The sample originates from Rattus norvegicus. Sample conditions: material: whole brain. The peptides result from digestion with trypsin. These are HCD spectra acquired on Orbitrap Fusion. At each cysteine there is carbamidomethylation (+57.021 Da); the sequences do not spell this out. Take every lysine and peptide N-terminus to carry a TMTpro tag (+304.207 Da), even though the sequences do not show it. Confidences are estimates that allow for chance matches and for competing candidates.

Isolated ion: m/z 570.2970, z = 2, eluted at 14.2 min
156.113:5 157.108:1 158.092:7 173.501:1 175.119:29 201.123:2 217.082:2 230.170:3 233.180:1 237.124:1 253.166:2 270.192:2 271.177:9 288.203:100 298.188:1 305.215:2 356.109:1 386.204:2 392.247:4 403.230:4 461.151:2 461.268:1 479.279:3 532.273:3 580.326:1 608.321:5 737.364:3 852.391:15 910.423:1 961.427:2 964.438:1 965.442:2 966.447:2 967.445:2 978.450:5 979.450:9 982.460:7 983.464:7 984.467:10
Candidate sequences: {"SSEEDLR": "99%"}
Formula: C40[13C]7H79N11[15N]2O19
Precursor mass error: +0.3 ppm
From protein: MAP kinase-activating death domain protein (Madd, O08873)
Organism: Rattus norvegicus
Neutral mass: 1138.579 Da
Stretches of unproven order: none
Assignments: y_2 (288.203), y_1 (175.119), b_5 (852.391), y_2-NH3 (271.177), y_1-NH3 (158.092), b_3 (608.321), b_1 (392.247), y_3 (403.230), b_4 (737.364), y_4 (532.273), b_2 (479.279), whole tag (305.215), internal-SE (217.082), y_3-NH3 (386.204), y_2-H2O (270.192), internal-SEED (461.151), b_2-H2O (461.268), a_3 (580.326), y_1-H2O (157.108)